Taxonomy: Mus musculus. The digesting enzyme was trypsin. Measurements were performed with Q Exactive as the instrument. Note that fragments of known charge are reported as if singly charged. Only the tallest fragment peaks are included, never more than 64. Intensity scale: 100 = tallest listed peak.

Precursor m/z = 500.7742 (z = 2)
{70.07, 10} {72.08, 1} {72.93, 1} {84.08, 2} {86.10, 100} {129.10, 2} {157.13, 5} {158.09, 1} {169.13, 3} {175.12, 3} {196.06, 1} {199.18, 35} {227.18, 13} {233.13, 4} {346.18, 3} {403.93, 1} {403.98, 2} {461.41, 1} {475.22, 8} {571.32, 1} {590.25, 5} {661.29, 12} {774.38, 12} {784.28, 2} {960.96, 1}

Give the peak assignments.
m/z 175.12: y1
m/z 346.18: y3
m/z 475.22: y4
m/z 590.25: y5
m/z 661.29: y6
m/z 774.38: y7
m/z 227.18: b2
m/z 158.09: y1-17
m/z 199.18: a2
m/z 86.10: imm(L/I)

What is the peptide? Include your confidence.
{"LLLADENGR": "99%"}

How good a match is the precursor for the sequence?
The m/z should be 500.7747 in theory, so the error is -1.1 ppm.

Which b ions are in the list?
b2.